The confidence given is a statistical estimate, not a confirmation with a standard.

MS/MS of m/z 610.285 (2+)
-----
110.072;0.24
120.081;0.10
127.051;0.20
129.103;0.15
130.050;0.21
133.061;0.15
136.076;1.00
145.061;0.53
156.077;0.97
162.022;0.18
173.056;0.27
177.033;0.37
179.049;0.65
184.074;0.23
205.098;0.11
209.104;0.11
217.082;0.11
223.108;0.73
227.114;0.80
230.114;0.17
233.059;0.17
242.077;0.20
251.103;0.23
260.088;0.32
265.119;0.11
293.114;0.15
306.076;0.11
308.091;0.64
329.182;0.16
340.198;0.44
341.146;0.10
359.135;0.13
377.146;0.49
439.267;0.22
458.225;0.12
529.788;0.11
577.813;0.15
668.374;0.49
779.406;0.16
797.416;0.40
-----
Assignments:
y1 +H 156.08
y2 +A 227.11
y3 +I 340.20
y4 +V 439.27
y6 +TQ 668.37
y7 +E 797.42
b2 +GD 173.06
b3 +S 260.09
y2-H2O 209.10
y7-H2O 779.41
b3-H2O 242.08
a2 145.06
internal SY-CO 223.11
internal TQ 230.11
internal SY 251.10
internal YE-CO 265.12
internal YE 293.11
internal TQV 329.18
internal ETQV 458.23
H immonium 110.07
Y immonium 136.08
Candidate peptides:
  GDSYETQVIAH (confidence 0.99)
PTMs: none; Theoretical neutral mass: 1218.5517 Da; Intensity explained: 64%; Species: Mus musculus; Observed mass: 1218.555 Da

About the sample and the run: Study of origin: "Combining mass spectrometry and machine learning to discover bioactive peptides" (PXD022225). Sampled organism(s): Mus musculus. Recorded for this sample: material: liver; strain: C57BL/KS; genotype: Lepr db/+; health: lean control; time: age 15 weeks. These are peptides measured without any protease digest. Fragment ions were generated by HCD.